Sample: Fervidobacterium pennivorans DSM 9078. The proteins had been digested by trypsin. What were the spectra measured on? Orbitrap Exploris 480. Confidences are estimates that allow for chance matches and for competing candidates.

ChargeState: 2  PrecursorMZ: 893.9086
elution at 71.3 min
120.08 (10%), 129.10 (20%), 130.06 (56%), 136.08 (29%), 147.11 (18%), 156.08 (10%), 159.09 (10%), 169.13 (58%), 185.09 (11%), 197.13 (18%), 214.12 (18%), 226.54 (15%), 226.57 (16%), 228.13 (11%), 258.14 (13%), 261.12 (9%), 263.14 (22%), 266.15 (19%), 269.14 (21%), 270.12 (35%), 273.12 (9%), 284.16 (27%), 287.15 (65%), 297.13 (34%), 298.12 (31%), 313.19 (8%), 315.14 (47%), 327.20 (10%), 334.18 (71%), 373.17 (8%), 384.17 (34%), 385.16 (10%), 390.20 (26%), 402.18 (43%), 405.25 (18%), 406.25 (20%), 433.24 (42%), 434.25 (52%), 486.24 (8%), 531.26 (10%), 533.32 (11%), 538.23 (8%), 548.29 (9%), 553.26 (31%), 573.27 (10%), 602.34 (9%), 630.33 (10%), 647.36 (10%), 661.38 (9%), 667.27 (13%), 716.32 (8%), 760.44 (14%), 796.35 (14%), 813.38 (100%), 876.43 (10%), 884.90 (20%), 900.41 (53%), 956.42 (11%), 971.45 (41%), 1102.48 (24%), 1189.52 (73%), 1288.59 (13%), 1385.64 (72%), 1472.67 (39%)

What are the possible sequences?
QWSPVSMASPYYNEK (high, 99%)

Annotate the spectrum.
* 813.38 = y6
* 1189.52 = y10
* 1385.64 = y12
* 287.15 = a2
* 169.13 = int. PV-CO
* 900.41 = y7
* 315.14 = b2
* 402.18 = b3
* 971.45 = y8
* 1472.67 = y13
* 297.13 = b2-H2O
* 384.17 = b3-H2O
* 553.26 = y4
* 298.12 = b2-NH3
* 136.08 = immonium Y
* 284.16 = int. SPV
* 390.20 = y3
* 1102.48 = y9
* 129.10 = y1-H2O
* 884.90 = prec-H2O²⁺
* 266.15 = int. SPV-H2O
* 197.13 = int. PV
* 147.11 = y1
* 796.35 = y6-NH3
* 1288.59 = y11
* 667.27 = int. PYYNE
* 258.14 = y2-H2O
* 185.09 = int. SP
* 573.27 = int. PVSMAS
* 159.09 = immonium W
* 261.12 = int. PY
* 486.24 = int. PVSMA
* 538.23 = int. PYYN
* 373.17 = y3-NH3
* 716.32 = y5

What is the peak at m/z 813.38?
You are looking at y6 at m/z 813.38, which corresponds to the last 6 residues (PYYNEK), charge 1+.

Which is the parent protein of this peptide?
ABC-type dipeptide transport system, periplasmic component (Ferpe_1837, H9UEE5), residues 351 to 365.

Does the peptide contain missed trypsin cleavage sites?
No site was missed.